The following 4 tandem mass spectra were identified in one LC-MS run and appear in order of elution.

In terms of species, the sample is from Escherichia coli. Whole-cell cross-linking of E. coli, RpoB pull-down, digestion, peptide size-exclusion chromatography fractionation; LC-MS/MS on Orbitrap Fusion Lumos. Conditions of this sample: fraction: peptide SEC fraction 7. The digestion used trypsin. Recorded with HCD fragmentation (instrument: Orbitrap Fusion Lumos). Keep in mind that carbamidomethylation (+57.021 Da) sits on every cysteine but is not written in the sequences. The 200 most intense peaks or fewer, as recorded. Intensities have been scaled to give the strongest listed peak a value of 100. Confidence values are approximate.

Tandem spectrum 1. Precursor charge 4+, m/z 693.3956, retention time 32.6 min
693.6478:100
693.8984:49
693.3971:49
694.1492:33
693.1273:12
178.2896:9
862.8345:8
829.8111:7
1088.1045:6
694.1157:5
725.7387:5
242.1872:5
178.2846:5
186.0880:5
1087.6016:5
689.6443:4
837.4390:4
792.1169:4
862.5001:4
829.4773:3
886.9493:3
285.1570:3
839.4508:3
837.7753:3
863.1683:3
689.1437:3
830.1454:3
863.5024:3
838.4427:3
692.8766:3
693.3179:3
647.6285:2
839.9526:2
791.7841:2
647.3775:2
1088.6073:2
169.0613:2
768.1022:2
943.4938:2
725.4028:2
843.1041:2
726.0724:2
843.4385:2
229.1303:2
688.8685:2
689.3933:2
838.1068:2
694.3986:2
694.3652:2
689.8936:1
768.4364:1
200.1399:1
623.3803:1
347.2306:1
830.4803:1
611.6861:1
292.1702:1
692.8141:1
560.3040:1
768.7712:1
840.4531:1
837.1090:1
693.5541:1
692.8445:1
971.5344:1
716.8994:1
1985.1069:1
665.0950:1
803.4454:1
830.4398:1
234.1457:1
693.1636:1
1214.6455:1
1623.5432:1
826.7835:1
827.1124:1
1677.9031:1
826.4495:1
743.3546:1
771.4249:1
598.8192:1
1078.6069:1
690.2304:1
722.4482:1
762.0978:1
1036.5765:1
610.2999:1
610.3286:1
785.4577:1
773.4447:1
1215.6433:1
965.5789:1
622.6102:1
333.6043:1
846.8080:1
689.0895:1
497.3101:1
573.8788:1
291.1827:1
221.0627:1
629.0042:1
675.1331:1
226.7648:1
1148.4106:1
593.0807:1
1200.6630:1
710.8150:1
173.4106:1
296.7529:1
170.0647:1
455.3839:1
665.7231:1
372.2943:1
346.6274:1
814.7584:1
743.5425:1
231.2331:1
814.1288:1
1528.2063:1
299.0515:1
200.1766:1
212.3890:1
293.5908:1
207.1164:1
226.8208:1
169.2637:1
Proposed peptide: GQVLAKPGTIKPHTKFESEVYILSK
Certainty: 0.99
Precursor error: +3.7 ppm
Bonds covered: 13 of 24
Annotated peaks: 234.1457 y2, 347.2306 y3, 623.3803 y5, 722.4482 y6, 1214.6455 y10, 1677.9031 y14, 839.4508 y14^2, 1087.6016 y19^2, 725.4028 y19^3, 768.1022 y20^3, 791.7841 y21^3, 829.4773 y22^3, 862.5001 y23^3, 186.0880 b2, 285.1570 b3, 965.5789 b10, 611.6861 b17^3, 598.8192 y10-H2O^2, 830.4398 y14-H2O^2, 169.0613 b2-NH3, 689.1437 precursor-NH3^4, 693.3971 precursor^4, 497.3101 internal PGTIK, 170.0647 b2-NH3 isotope, 689.3933 precursor-NH3^4 isotope, 689.6443 precursor-NH3^4 2nd isotope, 689.8936 precursor-NH3^4 3rd isotope, 693.6478 precursor^4 isotope, 693.8984 precursor^4 2nd isotope, 694.1492 precursor^4 3rd isotope, 768.4364 y20^3 isotope, 768.7712 y20^3 2nd isotope, 792.1169 y21^3 isotope, 829.8111 y22^3 isotope, 830.1454 y22^3 2nd isotope, 830.4803 y22^3 3rd isotope, 839.9526 y14^2 isotope, 840.4531 y14^2 2nd isotope, 862.8345 y23^3 isotope, 863.1683 y23^3 2nd isotope, 863.5024 y23^3 3rd isotope, 1088.1045 y19^2 isotope, 1088.6073 y19^2 2nd isotope, 1215.6433 y10 isotope

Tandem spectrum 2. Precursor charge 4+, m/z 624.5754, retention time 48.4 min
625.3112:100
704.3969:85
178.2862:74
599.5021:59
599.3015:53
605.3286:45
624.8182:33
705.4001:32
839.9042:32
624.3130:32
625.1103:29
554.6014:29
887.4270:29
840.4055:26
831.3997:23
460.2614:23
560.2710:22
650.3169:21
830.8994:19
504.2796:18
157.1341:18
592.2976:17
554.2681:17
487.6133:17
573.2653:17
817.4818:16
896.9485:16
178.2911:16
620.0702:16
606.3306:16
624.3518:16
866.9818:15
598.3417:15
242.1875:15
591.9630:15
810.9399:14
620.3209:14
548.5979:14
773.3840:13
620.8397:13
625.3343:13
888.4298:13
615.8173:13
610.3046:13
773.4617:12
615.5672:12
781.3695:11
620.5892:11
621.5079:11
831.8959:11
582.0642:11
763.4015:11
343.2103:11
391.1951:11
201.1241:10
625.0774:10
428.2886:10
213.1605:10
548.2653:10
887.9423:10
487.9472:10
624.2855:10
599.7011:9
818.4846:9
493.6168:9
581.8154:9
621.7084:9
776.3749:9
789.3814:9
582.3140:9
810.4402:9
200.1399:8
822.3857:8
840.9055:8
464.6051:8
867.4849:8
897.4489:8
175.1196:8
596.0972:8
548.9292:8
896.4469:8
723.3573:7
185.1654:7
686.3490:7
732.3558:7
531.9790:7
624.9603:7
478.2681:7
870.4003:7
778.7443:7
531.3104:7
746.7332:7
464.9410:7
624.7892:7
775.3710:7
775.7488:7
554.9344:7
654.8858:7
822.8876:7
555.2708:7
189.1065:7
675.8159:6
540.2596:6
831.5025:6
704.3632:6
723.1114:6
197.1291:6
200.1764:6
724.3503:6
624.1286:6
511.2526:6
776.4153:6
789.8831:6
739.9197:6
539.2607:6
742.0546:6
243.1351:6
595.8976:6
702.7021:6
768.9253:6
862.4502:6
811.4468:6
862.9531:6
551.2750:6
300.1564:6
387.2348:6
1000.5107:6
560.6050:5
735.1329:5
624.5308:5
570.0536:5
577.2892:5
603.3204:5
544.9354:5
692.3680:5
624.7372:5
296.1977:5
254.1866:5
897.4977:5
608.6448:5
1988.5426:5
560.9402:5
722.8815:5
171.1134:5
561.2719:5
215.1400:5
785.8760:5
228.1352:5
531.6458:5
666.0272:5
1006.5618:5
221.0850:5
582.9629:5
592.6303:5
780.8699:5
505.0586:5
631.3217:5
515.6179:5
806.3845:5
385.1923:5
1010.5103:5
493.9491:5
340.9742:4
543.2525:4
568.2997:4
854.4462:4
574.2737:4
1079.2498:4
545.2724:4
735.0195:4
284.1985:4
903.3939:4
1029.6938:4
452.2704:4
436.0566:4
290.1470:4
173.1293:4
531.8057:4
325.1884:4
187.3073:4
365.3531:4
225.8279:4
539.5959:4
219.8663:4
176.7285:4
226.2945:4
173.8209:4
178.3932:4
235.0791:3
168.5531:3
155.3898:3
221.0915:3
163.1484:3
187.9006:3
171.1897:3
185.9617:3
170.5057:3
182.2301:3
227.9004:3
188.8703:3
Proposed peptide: QVSDGVAHIHASFNNTIVTITDR
Certainty: 0.90
Precursor error: +6.4 ppm
Bonds covered: 10 of 22
Annotated peaks: 175.1196 y1, 290.1470 y2, 391.1951 y3, 504.2796 y4, 605.3286 y5, 704.3969 y6, 817.4818 y7, 228.1352 b2, 732.3558 b14^2, 789.3814 b15^2, 839.9042 b16^2, 560.2710 b16^3, 896.4469 b17^2, 776.3749 b8-H2O, 723.3573 b14-H2O^2, 780.8699 b15-NH3^2, 830.8994 b16-H2O^2, 200.1399 a2, 620.0702 precursor-H2O^4, 620.3209 precursor-NH3^4, 560.6050 b16^3 isotope, 560.9402 b16^3 2nd isotope, 561.2719 b16^3 3rd isotope, 606.3306 y5 isotope, 705.4001 y6 isotope, 789.8831 b15^2 isotope, 818.4846 y7 isotope, 831.3997 b16-H2O^2 isotope, 831.8959 b16-H2O^2 2nd isotope, 840.4055 b16^2 isotope, 840.9055 b16^2 2nd isotope, 896.9485 b17^2 isotope, 897.4489 b17^2 2nd isotope

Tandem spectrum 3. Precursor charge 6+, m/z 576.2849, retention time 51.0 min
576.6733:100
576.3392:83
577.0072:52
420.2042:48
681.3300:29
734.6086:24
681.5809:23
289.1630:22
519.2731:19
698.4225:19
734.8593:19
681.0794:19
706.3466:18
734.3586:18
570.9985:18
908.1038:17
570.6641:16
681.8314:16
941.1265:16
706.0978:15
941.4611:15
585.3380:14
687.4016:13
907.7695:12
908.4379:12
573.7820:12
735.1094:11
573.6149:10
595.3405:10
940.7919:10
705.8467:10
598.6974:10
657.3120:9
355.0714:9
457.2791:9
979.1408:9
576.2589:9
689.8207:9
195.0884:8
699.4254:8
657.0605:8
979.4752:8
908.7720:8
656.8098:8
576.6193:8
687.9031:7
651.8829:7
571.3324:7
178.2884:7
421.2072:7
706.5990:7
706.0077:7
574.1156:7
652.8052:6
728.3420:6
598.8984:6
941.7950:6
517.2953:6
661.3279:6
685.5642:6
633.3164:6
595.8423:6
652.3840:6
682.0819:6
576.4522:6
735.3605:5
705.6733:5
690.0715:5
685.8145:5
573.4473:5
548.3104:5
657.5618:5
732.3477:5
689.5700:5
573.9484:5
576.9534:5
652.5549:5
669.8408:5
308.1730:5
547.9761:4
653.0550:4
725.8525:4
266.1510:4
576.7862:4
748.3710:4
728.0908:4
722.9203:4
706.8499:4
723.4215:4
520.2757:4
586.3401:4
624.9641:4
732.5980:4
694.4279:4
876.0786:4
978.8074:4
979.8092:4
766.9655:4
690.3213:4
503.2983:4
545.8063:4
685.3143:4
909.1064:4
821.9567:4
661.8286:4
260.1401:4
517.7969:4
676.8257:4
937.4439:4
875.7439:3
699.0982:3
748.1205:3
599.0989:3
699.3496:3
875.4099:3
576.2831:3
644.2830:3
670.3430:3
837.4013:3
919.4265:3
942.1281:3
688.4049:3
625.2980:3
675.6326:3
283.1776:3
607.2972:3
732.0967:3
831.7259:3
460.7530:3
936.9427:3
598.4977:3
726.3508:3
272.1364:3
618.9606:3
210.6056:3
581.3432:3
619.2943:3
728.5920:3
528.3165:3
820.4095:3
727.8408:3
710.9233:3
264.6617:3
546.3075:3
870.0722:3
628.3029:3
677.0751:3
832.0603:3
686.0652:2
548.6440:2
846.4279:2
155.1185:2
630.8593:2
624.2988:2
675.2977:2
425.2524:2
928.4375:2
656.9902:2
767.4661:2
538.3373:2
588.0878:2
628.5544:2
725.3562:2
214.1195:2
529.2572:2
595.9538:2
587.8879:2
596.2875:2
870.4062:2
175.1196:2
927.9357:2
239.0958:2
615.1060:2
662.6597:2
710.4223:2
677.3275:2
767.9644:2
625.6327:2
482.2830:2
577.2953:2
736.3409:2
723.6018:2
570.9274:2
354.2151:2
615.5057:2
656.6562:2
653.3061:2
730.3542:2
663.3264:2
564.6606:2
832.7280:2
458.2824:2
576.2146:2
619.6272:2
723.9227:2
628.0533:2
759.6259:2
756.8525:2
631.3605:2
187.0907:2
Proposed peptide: KTNLAGLMDGYFHHEASIEGGQHLNVNVMNR
Certainty: 0.90
Precursor error: +4.2 ppm
Bonds covered: 17 of 30
Annotated peaks: 175.1196 y1, 289.1630 y2, 420.2042 y3, 210.6056 y3^2, 519.2731 y4, 260.1401 y4^2, 633.3164 y5, 846.4279 y7, 669.8408 y12^2, 734.3586 y13^2, 875.4099 y23^3, 457.2791 b4, 528.3165 b5, 264.6617 b5^2, 585.3380 b6, 698.4225 b7, 529.2572 b14^3, 595.9538 b16^3, 936.9427 b17^2, 624.9641 b17^3, 662.6597 b18^3, 705.6733 b19^3, 907.7695 b25^3, 940.7919 b26^3, 978.8074 b27^3, 272.1364 y2-NH3, 661.3279 y12-NH3^2, 725.3562 y13-H2O^2, 725.8525 y13-NH3^2, 573.7820 b11-H2O^2, 927.9357 b17-H2O^2, 573.4473 precursor-NH3^6, 576.2831 precursor^6, 421.2072 y3 isotope, 458.2824 b4 isotope, 520.2757 y4 isotope, 573.6149 precursor-NH3^6 isotope, 576.4522 precursor^6 isotope, 576.6193 precursor^6 2nd isotope, 576.7862 precursor^6 3rd isotope, 586.3401 b6 isotope, 596.2875 b16^3 isotope, 625.2980 b17^3 isotope, 625.6327 b17^3 2nd isotope, 661.8286 y12-NH3^2 isotope, 670.3430 y12^2 isotope, 699.4254 b7 isotope, 706.0077 b19^3 isotope, 726.3508 y13-NH3^2 isotope, 734.8593 y13^2 isotope, 735.3605 y13^2 2nd isotope, 875.7439 y23^3 isotope, 876.0786 y23^3 2nd isotope, 908.1038 b25^3 isotope, 908.4379 b25^3 2nd isotope, 908.7720 b25^3 3rd isotope, 928.4375 b17-H2O^2 isotope, 937.4439 b17^2 isotope, 941.1265 b26^3 isotope, 941.4611 b26^3 2nd isotope, 941.7950 b26^3 3rd isotope, 979.1408 b27^3 isotope, 979.4752 b27^3 2nd isotope, 979.8092 b27^3 3rd isotope

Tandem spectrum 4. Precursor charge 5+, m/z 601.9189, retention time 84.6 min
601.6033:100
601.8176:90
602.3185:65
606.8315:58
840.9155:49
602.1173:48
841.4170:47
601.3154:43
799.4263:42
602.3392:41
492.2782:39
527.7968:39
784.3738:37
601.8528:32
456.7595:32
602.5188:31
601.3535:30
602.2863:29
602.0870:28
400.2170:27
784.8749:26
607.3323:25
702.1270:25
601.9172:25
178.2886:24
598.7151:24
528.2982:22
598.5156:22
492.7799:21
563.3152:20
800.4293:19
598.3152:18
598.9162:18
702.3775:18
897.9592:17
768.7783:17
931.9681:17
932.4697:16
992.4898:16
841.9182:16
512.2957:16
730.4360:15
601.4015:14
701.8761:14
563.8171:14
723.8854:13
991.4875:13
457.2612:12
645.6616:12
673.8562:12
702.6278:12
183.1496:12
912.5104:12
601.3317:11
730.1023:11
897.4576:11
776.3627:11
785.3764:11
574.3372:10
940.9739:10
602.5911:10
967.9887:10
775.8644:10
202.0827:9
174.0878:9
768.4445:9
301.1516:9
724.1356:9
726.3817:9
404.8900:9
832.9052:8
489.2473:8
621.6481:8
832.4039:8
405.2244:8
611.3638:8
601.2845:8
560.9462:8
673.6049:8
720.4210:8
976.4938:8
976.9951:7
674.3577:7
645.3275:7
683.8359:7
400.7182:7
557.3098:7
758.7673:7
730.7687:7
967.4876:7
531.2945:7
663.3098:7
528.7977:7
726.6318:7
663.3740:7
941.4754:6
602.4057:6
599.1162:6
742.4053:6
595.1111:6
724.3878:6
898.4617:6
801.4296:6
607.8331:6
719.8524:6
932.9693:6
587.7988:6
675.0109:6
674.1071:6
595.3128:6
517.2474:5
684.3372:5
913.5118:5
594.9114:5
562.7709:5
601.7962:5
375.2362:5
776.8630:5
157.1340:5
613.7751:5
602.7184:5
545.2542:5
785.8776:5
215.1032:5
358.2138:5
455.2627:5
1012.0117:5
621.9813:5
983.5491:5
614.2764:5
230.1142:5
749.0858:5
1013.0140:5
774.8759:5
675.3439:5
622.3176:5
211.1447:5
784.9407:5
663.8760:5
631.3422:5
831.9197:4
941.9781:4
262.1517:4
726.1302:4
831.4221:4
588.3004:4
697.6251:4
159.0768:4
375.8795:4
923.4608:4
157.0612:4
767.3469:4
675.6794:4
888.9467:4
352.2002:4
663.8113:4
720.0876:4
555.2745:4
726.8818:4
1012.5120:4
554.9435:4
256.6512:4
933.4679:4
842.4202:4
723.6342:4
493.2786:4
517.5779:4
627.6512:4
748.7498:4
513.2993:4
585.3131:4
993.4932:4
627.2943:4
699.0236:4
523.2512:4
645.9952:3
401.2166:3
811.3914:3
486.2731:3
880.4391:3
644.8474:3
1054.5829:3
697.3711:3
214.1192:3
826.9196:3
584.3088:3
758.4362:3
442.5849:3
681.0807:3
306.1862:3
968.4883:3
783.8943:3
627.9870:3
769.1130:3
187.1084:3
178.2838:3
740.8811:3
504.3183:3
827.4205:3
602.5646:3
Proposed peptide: NSLDSVSDRDHVLELLSAAAIGMVHLSR
Certainty: 0.99
Precursor error: +6.0 ppm
Bonds covered: 17 of 27
Annotated peaks: 262.1517 y2, 375.2362 y3, 512.2957 y4, 256.6512 y4^2, 611.3638 y5, 306.1862 y5^2, 742.4053 y6, 799.4263 y7, 400.2170 y7^2, 912.5104 y8, 456.7595 y8^2, 983.5491 y9, 492.2782 y9^2, 1054.5829 y10, 527.7968 y10^2, 352.2002 y10^3, 563.3152 y11^2, 375.8795 y11^3, 606.8315 y12^2, 404.8900 y12^3, 663.3740 y13^2, 442.5849 y13^3, 202.0827 b2, 613.7751 b11^2, 663.3098 b12^2, 719.8524 b13^2, 784.3738 b14^2, 523.2512 b14^3, 840.9155 b15^2, 560.9462 b15^3, 897.4576 b16^2, 940.9739 b17^2, 627.6512 b17^3, 976.4938 b18^2, 1012.0117 b19^2, 675.0109 b19^3, 358.2138 y3-NH3, 775.8644 b14-NH3^2, 832.4039 b15-NH3^2, 888.9467 b16-NH3^2, 931.9681 b17-H2O^2, 967.4876 b18-H2O^2, 174.0878 a2, 598.3152 precursor-H2O^5, 598.5156 precursor-NH3^5, 601.9172 precursor^5, 159.0768 internal SA, 187.1084 internal SV, 214.1192 internal AAA, 230.1142 internal SAA, 301.1516 internal SAAA, 400.7182 y7^2 isotope, 401.2166 y7^2 2nd isotope, 405.2244 y12^3 isotope, 457.2612 y8^2 isotope, 492.7799 y9^2 isotope, 493.2786 y9^2 2nd isotope, 513.2993 y4 isotope, 528.2982 y10^2 isotope, 528.7977 y10^2 2nd isotope, 563.8171 y11^2 isotope, 598.7151 precursor-NH3^5 isotope, 598.9162 precursor-NH3^5 2nd isotope, 599.1162 precursor-NH3^5 3rd isotope, 602.1173 precursor^5 isotope, 602.3185 precursor^5 2nd isotope, 602.5188 precursor^5 3rd isotope, 607.3323 y12^2 isotope, 607.8331 y12^2 2nd isotope, 614.2764 b11^2 isotope, 627.9870 b17^3 isotope, 663.8113 b12^2 isotope, 663.8760 y13^2 isotope, 675.3439 b19^3 isotope, 675.6794 b19^3 2nd isotope, 776.3627 b14-NH3^2 isotope, 776.8630 b14-NH3^2 2nd isotope, 784.8749 b14^2 isotope, 785.3764 b14^2 2nd isotope, 785.8776 b14^2 3rd isotope, 800.4293 y7 isotope, 801.4296 y7 2nd isotope, 832.9052 b15-NH3^2 isotope, 841.4170 b15^2 isotope, 841.9182 b15^2 2nd isotope, 842.4202 b15^2 3rd isotope, 897.9592 b16^2 isotope, 898.4617 b16^2 2nd isotope, 913.5118 y8 isotope, 932.4697 b17-H2O^2 isotope, 932.9693 b17-H2O^2 2nd isotope, 933.4679 b17-H2O^2 3rd isotope, 941.4754 b17^2 isotope, 941.9781 b17^2 2nd isotope, 967.9887 b18-H2O^2 isotope, 968.4883 b18-H2O^2 2nd isotope, 976.9951 b18^2 isotope, 1012.5120 b19^2 isotope, 1013.0140 b19^2 2nd isotope